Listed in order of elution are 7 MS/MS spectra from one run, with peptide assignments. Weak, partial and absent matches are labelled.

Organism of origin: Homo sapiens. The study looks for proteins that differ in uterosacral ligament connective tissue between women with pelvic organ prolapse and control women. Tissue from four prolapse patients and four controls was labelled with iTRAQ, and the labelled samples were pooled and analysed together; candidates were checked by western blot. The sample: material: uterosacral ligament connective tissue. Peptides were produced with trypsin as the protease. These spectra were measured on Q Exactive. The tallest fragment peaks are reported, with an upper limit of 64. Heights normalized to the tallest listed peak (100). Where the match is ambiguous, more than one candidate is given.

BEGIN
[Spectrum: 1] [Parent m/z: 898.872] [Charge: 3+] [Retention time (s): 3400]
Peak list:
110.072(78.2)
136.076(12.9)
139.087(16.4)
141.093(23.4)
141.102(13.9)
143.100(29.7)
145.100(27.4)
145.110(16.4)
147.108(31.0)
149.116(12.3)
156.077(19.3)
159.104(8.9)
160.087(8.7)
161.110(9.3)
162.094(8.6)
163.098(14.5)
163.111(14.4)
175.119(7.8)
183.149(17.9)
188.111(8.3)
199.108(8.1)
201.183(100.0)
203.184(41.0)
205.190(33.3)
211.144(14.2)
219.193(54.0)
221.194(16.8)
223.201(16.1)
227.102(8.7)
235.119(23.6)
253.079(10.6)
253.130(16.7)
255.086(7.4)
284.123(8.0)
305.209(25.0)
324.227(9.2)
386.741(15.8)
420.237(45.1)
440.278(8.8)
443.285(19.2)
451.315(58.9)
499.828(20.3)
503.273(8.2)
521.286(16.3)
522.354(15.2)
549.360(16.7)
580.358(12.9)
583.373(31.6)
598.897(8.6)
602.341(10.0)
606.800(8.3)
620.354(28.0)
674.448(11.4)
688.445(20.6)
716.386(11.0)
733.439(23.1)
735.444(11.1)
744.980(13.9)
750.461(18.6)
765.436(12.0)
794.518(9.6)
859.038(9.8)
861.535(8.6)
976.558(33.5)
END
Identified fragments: 451.315 [y(1) +K(itraq8)], 580.358 [y(2) +E], 750.461 [y(4) +GL], 976.558 [y(6) +PE], 420.237 [b(1) +(itraq8)-D], 521.286 [b(2) +T], 620.354 [b(3) +V], 733.439 [b(4) +I], 583.373 [b(5)^2 +K(itraq8)], 688.445 [b(7)^2 +PL], 744.980 [b(8)^2 +L], 794.518 [b(9)^2 +V], 859.038 [b(10)^2 +E], 503.273 [b(2)-H2O], 602.341 [b(3)-H2O], 284.123 [PEG internal], 324.227 [PLL internal], 305.209 [intact tag]
Peptide: (itraq8)-DTVIK(itraq8)PLLVEPEGLEK(itraq8) picked at isotope +2 [good, 90%]
Cleavages seen: 12 of 15; Species: Homo sapiens

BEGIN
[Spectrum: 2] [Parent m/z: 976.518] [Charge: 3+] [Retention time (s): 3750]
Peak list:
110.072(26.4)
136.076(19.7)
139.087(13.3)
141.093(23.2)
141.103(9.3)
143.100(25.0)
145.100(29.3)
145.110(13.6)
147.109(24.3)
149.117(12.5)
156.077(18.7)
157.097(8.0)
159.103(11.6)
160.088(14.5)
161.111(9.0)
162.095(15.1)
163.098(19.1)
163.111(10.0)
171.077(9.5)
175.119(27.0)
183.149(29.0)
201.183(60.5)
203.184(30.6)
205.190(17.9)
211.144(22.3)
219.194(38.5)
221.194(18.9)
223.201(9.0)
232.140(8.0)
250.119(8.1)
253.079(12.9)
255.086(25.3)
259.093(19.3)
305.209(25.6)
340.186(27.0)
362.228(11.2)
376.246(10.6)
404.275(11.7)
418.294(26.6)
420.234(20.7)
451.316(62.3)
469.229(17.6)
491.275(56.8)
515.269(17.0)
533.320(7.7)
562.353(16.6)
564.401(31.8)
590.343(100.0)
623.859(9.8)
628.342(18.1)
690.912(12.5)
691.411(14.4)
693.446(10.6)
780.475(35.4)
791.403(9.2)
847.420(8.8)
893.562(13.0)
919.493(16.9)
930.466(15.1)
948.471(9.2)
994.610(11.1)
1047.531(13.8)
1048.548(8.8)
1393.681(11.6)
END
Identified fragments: 451.316 [y(1) +K(itraq8)], 564.401 [y(2) +L], 693.446 [y(3) +E], 780.475 [y(4) +S], 893.562 [y(5) +L], 994.610 [y(6) +T], 533.320 [y(7)^2 +A], 362.228 [b(1) +(itraq8)-G], 491.275 [b(2) +E], 590.343 [b(3) +V], 847.420 [b(5) +PC(cam)], 948.471 [b(6) +T], 1047.531 [b(7) +V], 1393.681 [b(11)], 930.466 [b(6)-H2O], 562.353 [a(3)], 340.186 [PLE internal], 469.229 [PLEE internal], 305.209 [intact tag]
Peptide: (itraq8)-GEVPC(cam)TVTSASPLEEATLSELK(itraq8) picked at isotope +1 [firm, 99%]
Cleavages seen: 14 of 21; Species: Homo sapiens

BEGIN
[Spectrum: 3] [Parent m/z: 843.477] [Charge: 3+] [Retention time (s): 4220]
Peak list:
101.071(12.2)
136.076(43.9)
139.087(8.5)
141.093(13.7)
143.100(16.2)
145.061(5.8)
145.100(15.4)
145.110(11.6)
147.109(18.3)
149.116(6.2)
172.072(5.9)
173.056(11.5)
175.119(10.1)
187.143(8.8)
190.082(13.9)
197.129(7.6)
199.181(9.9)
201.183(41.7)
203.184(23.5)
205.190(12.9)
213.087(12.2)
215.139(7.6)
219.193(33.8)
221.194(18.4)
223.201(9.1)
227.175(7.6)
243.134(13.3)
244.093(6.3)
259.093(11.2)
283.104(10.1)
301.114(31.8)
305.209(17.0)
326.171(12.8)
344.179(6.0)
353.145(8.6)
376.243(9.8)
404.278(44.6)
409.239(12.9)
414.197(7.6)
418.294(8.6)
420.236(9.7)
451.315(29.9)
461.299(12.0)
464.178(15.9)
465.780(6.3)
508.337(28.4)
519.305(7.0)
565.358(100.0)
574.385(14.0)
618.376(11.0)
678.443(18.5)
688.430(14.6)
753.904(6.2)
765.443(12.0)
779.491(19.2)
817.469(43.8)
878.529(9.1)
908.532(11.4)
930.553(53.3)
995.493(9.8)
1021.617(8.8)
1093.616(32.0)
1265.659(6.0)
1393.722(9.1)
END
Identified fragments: 451.315 [y(1) +K(itraq8)], 508.337 [y(2) +G], 565.358 [y(3) +G], 678.443 [y(4) +I], 779.491 [y(5) +T], 908.532 [y(6) +E], 1021.617 [y(7) +L], 404.278 [b(1) +(itraq8)-V], 461.299 [b(2) +G], 574.385 [b(3) +L], 688.430 [b(4) +N], 817.469 [b(5) +E], 930.553 [b(6) +L], 1093.616 [b(7) +Y], 1265.659 [b(9) +N(deam)G], 1393.722 [b(10) +Q], 145.061 [N(deam)G-CO internal], 173.056 [N(deam)G internal], 187.143 [TI-CO internal], 197.129 [TI-H2O internal], 199.181 [IL-CO internal], 215.139 [TI internal], 227.175 [IL internal], 243.134 [EL internal], 244.093 [NE internal], 301.114 [N(deam)GQ internal], 326.171 [LET-H2O internal], 344.179 [LET internal], 414.197 [GLNE internal], 464.178 [YN(deam)GQ internal], 101.071 [imm. Q], 136.076 [imm. Y]
Peptide: (itraq8)-VGLNELYN(deam)GQILETIGGK(itraq8) picked at isotope +1 [good, 90%]
Cleavages seen: 16 of 17; Species: Homo sapiens

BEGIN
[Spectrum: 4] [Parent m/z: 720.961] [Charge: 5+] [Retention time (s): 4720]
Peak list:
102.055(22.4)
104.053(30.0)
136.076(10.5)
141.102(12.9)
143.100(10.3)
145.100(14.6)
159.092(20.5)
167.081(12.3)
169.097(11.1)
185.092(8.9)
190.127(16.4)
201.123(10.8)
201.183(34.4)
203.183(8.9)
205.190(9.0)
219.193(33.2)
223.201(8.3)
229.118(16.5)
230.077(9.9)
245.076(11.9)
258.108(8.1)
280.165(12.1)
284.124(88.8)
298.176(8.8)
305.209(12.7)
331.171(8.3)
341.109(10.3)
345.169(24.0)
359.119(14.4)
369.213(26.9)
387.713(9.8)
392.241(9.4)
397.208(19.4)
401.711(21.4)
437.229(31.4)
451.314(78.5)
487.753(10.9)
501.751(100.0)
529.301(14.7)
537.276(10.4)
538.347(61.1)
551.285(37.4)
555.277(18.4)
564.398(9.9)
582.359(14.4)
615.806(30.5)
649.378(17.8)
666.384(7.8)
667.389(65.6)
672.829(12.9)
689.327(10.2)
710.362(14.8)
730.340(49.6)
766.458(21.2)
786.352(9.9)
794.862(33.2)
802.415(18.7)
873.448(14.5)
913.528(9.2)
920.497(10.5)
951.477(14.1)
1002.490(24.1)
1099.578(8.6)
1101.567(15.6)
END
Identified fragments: 451.314 [y(1) +K(itraq8)], 538.347 [y(2) +S], 667.389 [y(3) +E], 766.458 [y(4) +V], 913.528 [y(5) +F], 392.241 [b(1) +(itraq8)-S], 529.301 [b(2) +H], 689.327 [b(3) +C(cam)], 345.169 [b(3)^2], 802.415 [b(4) +I], 401.711 [b(4)^2], 873.448 [b(5) +A], 437.229 [b(5)^2], 1002.490 [b(6) +E], 501.751 [b(6)^2], 1101.567 [b(7) +V], 551.285 [b(7)^2], 615.806 [b(8)^2 +E], 672.829 [b(9)^2 +N], 730.340 [b(10)^2 +D], 794.862 [b(11)^2 +E], 649.378 [y(3)-H2O], 786.352 [b(11)-NH3^2], 141.102 [PA-CO internal], 167.081 [PS-H2O internal], 169.097 [PA internal], 185.092 [PS internal], 201.123 [SL internal], 229.118 [EV internal], 230.077 [ND internal], 245.076 [DE internal], 258.108 [AAD internal], 280.165 [LPS-H2O internal], 284.124 [PAD internal], 298.176 [LPS internal], 341.109 [END-H2O internal], 359.119 [END internal], 369.213 [PSLA internal], 397.208 [PADL internal], 555.277 [PSLAAD internal], 102.055 [imm. E], 104.053 [imm. M], 305.209 [intact tag]
Peptide: (itraq8)-SHC(cam)IAEVENDEM(ox)PADLPSLAADFVESK(itraq8) picked at isotope +2 [tentative, 40%] / (itraq8)-SHC(cam)IAEVENDEMP(ox)ADLPSLAADFVESK(itraq8) picked at isotope +2 [speculative, 25%] / (itraq8)-SHC(cam)IAEVENDEMPADLP(ox)SLAADFVESK(itraq8) picked at isotope +2 [speculative, 25%]
Species: Homo sapiens

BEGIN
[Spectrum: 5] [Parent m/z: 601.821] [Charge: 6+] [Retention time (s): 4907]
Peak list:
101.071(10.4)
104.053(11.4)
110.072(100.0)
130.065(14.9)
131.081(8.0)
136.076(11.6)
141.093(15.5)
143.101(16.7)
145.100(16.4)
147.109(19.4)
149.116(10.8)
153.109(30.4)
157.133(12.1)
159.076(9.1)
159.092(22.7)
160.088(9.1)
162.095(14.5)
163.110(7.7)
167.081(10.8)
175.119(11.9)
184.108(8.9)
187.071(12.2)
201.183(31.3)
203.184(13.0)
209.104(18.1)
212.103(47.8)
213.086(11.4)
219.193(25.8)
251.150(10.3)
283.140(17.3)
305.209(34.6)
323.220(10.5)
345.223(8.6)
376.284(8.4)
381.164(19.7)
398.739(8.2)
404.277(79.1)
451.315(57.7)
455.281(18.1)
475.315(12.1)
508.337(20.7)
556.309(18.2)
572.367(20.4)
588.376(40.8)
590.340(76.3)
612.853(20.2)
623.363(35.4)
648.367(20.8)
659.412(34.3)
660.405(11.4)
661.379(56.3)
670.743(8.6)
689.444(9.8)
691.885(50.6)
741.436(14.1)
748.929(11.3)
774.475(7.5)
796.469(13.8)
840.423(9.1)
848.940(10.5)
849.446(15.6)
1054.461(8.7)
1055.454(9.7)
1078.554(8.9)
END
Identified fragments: 451.315 [y(1) +K(itraq8)], 588.376 [y(2) +H], 659.412 [y(3) +A], 796.469 [y(4) +H], 398.739 [y(4)^2], 455.281 [y(5)^2 +L], 556.309 [y(7)^2 +SD], 612.853 [y(8)^2 +L], 648.367 [y(9)^2 +A], 691.885 [y(10)^2 +S], 404.277 [b(1) +(itraq8)-V], 475.315 [b(2) +A], 590.340 [b(3) +D], 661.379 [b(4) +A], 848.940 [b(14)^2], 840.423 [b(14)-NH3^2], 376.284 [a(1)], 131.081 [SA-CO internal], 159.076 [SA internal], 184.108 [PN-CO internal], 187.071 [AD internal], 209.104 [AH internal], 212.103 [PN internal], 251.150 [LH internal], 283.140 [PNA internal], 104.053 [imm. M], 110.072 [imm. H], 305.209 [intact tag], 849.446 [b(14)^2 iso1]
Peptide: (itraq8)-VADALTNAVAHVDDMPNALSALSDLHAHK(itraq8) picked at isotope +1 [fair, 75%] / (itraq8)-VADALTNAVAHVDDMPN(deam)ALSALSDLHAHK(itraq8) [speculative, 5%] / (itraq8)-VADALTN(deam)AVAHVDDMPNALSALSDLHAHK(itraq8) [speculative, 5%]
Species: Homo sapiens

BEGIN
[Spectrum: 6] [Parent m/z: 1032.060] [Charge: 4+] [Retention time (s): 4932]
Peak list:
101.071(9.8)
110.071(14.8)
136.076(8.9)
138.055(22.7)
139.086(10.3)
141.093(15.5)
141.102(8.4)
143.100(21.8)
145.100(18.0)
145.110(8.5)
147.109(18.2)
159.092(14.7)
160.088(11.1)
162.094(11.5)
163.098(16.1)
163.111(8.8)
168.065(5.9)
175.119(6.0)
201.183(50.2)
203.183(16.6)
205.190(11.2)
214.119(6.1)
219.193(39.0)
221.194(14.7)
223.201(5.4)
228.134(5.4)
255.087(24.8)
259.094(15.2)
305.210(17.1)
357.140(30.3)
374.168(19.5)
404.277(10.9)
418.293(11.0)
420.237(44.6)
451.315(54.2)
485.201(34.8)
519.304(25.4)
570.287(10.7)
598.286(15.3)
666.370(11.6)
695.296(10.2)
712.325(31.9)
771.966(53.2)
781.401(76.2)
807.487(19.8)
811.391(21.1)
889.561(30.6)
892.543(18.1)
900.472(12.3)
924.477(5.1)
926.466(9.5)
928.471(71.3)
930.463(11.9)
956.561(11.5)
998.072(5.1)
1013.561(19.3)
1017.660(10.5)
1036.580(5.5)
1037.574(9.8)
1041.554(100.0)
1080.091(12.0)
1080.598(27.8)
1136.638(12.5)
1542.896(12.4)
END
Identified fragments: 451.315 [y(1) +K(itraq8)], 1017.660 [y(7)], 1542.896 [y(12)], 771.966 [y(12)^2], 807.487 [y(13)^2 +A], 892.543 [y(15)^2 +GL], 956.561 [y(16)^2 +Q], 1036.580 [y(17)^2 +C(cam)], 1080.091 [y(18)^2 +S], 1136.638 [y(19)^2 +I], 420.237 [b(1) +(itraq8)-D], 519.304 [b(2) +V], 666.370 [b(3) +F], 781.401 [b(4) +D], 928.471 [b(5) +F], 1041.554 [b(6) +I], 900.472 [a(5)], 1013.561 [a(6)], 214.119 [NV internal], 228.134 [LN internal], 357.140 [PGSD internal], 485.201 [PGSDQ internal], 101.071 [imm. Q], 305.210 [intact tag], 1080.598 [y(18)^2 iso1]
Peptide: (itraq8)-DVFDFIPGSDQLNVISC(cam)QGLAPSQGRPGLSLVK(itraq8) picked at isotope +2 [good, 90%]
Cleavages seen: 15 of 32; Species: Homo sapiens

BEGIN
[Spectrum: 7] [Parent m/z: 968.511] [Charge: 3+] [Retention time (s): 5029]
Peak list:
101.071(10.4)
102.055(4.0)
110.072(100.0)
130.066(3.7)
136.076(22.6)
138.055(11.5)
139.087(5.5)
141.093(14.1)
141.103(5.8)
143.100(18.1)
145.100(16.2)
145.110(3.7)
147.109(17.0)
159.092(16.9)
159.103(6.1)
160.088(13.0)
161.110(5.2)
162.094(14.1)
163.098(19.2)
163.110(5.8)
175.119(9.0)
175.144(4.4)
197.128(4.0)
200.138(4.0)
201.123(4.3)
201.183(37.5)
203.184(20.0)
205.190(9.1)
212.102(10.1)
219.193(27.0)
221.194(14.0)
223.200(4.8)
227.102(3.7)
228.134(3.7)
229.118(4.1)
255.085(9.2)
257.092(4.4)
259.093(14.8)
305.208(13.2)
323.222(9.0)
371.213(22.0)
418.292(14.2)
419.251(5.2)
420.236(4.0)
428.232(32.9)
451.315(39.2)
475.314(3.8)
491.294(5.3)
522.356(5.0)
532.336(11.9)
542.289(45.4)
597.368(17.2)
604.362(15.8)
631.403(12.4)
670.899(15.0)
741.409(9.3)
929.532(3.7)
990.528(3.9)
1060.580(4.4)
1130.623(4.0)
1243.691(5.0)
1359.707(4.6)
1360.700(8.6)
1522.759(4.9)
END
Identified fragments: 175.119 [y(1) +R], 929.532 [y(8)], 1359.707 [y(12)], 1522.759 [y(13) +Y], 419.251 [b(1) +(itraq8)-N], 532.336 [b(2) +L], 631.403 [b(3) +V], 1130.623 [b(8)], 1243.691 [b(9) +L], 101.071 [imm. Q], 102.055 [imm. E], 110.072 [imm. H], 136.076 [imm. Y], 159.092 [imm. W], 305.208 [intact tag], 1360.700 [y(12) iso1]
Peptide: (itraq8)-NLVWNAGALHYSDEVEIIQGLTR picked at isotope +1 [tentative, 40%]